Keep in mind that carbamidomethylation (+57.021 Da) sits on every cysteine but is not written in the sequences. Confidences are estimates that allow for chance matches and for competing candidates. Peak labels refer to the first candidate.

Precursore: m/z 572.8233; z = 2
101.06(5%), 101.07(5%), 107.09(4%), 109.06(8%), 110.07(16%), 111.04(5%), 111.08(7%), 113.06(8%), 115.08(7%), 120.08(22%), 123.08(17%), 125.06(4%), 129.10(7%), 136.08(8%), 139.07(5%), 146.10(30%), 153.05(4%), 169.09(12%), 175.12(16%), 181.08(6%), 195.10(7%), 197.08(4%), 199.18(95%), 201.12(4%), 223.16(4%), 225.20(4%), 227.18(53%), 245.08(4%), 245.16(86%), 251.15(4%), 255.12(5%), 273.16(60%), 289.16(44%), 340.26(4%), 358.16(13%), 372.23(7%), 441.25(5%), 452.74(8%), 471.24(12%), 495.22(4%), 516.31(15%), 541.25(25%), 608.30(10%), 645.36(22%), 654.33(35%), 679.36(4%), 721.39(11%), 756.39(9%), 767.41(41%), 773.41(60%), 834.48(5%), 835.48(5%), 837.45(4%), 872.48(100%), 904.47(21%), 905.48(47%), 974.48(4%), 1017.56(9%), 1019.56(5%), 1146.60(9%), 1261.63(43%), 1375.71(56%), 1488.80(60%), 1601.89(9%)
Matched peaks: 175.12 [y1+ +R]; 516.31 [y4+ +VLE]; 645.36 [y5+ +E]; 773.41 [y6+ +Q]; 872.48 [y7+ +V]; 1019.56 [y8+ +F]; 273.16 [b2+ +[+26.0157]-VF]; 372.23 [b3+ +V]; 756.39 [y6-NH3+]; 245.16 [a2+]; 471.24 [internal-EVLE]; 101.07 [immonium Q]; 120.08 [immonium F]
Hits:
* [+26.0157]-VFVQEVLER | 80%
* another sequence or form | 20%

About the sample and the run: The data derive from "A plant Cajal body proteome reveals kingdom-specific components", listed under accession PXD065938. Sample species: Nicotiana benthamiana. The sample was digested using trypsin. Multiply charged fragments may be listed at their singly charged m/z, since the data were charge-deconvoluted.